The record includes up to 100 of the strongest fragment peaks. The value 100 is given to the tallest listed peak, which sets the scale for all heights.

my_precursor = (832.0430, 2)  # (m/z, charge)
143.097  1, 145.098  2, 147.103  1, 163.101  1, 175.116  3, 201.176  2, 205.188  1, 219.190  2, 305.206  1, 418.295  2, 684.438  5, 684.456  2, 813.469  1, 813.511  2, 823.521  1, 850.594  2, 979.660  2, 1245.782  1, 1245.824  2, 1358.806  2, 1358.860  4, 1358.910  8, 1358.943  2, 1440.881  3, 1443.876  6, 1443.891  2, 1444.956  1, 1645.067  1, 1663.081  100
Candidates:
* [iTRAQ8plex]-LK[iTRAQ8plex]EPSVLLR | strong
Modified residues: an iTRAQ 8-plex tag on the N-terminus and an iTRAQ 8-plex tag on K2
Intensity explained: 9%
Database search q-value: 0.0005
Identified fragments:
175.12,y1
684.44,y6
1245.78,y8
418.30,b1
850.59,b2
823.52,p-NH3^2

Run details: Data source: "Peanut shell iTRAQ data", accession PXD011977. Species sampled: Arachis hypogaea. Digested with trypsin. Acquisition instrument: TripleTOF 5600.